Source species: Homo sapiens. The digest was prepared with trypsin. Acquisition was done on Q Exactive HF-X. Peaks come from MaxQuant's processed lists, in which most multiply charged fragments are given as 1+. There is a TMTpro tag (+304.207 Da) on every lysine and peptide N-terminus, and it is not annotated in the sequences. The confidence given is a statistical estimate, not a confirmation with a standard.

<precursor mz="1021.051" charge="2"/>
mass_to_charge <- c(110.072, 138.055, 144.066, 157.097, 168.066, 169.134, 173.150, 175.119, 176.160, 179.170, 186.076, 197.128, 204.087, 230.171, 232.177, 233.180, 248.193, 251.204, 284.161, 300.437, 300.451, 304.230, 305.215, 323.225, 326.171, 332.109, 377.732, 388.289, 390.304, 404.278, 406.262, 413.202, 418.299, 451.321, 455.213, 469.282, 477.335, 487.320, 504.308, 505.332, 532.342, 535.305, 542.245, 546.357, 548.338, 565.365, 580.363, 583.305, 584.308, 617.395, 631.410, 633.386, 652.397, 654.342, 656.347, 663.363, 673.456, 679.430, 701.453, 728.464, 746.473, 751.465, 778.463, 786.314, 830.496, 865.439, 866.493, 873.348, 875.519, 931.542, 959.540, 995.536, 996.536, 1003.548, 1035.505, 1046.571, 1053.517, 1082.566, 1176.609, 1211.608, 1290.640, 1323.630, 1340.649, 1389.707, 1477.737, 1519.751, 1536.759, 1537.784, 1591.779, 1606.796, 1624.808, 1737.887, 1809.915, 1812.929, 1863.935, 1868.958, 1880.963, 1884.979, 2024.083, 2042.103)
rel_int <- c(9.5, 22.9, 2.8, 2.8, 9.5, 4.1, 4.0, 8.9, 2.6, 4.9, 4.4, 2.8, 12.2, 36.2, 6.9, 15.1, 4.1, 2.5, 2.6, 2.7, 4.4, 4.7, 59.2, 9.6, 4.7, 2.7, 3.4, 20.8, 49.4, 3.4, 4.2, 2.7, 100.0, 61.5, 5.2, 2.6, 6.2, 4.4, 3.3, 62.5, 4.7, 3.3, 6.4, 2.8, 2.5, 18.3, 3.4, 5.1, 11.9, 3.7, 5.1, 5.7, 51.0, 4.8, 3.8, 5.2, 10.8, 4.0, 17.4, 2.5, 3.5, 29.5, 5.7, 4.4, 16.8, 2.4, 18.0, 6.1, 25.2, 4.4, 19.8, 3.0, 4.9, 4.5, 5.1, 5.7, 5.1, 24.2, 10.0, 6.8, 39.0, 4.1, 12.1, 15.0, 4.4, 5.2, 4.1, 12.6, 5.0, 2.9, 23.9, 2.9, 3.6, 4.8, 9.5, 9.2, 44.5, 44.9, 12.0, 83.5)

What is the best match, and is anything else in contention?
ISPVEESEDVSNK
Match confidence: 0.99
Competing matches: none

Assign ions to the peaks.
169.134,int. PV-CO
197.128,int. PV
284.161,int. SPV
305.215,intact tag
326.171,int. PVE
332.109,int. SED
390.304,a1
413.202,int. SPVE
418.299,b1
451.321,y1
455.213,int. PVEE
477.335,a2
487.320,b2-H2O
505.332,b2
542.245,int. PVEES
548.338,y2-NH3
565.365,y2
652.397,y3
673.456,a4
701.453,b4
751.465,y4
830.496,b5
866.493,y5
931.542,a6
959.540,b6
995.536,y6
1046.571,b7
1082.566,y7
1211.608,y8
1290.640,b9
1323.630,y9-NH3
1340.649,y9
1389.707,b10
1519.751,y11-NH3

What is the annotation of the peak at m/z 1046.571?
m/z 1046.571 corresponds to b7, i.e. the first 7 residues (ISPVEES), charge 1+.

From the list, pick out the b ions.
b1, b2, b4, b5, b6, b7, b9 and b10.

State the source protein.
Syndecan-4 (SDC4, P31431), residues 116 to 128.